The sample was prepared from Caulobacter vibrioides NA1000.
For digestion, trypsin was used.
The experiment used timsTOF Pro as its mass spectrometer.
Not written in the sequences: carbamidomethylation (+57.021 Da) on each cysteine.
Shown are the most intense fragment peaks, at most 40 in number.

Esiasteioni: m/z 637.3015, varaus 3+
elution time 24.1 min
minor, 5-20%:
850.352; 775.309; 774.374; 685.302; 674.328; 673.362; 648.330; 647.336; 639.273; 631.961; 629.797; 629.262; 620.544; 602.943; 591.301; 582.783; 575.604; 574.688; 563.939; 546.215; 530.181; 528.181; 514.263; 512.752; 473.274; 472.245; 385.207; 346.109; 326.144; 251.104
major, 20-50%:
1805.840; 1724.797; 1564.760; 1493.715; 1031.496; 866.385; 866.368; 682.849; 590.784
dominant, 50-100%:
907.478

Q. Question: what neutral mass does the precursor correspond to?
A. 1908.883 Da; that is (m/z − 1.00728) times 3.

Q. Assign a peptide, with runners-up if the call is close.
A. NACAEALSADPHAENLAR [99%]

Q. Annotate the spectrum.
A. 473.27 [y4], 673.36 [y6], 907.48 [y8], 590.78 [y11^2+], 647.34 [y12^2+], 682.85 [y13^2+], 1493.72 [y14], 1564.76 [y15], 1724.80 [y16], 575.60 [y16^3+], 674.33 [y13-17^2+], 774.37 [y15-17^2+], 528.18 [b5-18], 385.21 [int. AEAL]